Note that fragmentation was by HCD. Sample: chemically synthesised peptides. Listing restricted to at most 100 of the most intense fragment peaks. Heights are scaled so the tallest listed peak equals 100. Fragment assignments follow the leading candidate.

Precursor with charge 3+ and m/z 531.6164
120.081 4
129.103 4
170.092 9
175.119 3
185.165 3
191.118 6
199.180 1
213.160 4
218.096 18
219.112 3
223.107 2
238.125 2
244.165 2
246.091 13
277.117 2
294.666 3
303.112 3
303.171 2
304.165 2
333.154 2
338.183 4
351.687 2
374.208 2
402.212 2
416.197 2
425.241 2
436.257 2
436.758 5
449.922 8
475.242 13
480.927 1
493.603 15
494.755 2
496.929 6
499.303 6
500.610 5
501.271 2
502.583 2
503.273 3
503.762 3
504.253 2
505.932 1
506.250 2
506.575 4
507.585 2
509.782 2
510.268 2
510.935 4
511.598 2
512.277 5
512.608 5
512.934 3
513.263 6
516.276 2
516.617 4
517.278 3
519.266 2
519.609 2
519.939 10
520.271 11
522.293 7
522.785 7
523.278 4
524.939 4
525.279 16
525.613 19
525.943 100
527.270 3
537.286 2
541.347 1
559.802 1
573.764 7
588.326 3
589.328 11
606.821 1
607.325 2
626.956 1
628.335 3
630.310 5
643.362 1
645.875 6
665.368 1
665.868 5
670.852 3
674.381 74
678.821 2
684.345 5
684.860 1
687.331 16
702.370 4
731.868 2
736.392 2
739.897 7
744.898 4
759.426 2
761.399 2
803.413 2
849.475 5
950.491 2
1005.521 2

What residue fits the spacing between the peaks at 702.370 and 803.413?
Peak-to-peak difference 101.043; matches threonine (T), residue mass 101.048.

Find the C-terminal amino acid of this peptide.
Arginine, R.

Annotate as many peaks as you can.
immonium F = 120.081, y1 = 175.119, a2 = 218.096, y3 2+ = 238.125, b2 = 246.091, y4 2+ = 294.666, b3 = 303.112, y2 = 338.183, y5 2+ = 351.687, y6 2+ = 402.212, b4 = 416.197, y11 3+ = 449.922, y3 = 475.242, y12 3+ = 493.603, b9-NH3 2+ = 494.755, y8-H2O 2+ = 516.276, y8 2+ = 525.279, prec-H2O 3+ = 525.613, prec-NH3 3+ = 525.943, b5-NH3 = 527.270, b10 2+ = 559.802, y4 = 588.326, y9 2+ = 589.328, b11 2+ = 628.335, b6 = 643.362, y10 2+ = 645.875, y11-H2O 2+ = 665.368, y11-NH3 2+ = 665.868, y11 2+ = 674.381, y5 = 702.370, y12 2+ = 739.897, y6 = 803.413, y7 = 950.491, b9 = 1005.521

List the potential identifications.
* NMGLKVFTNLHYR - very strong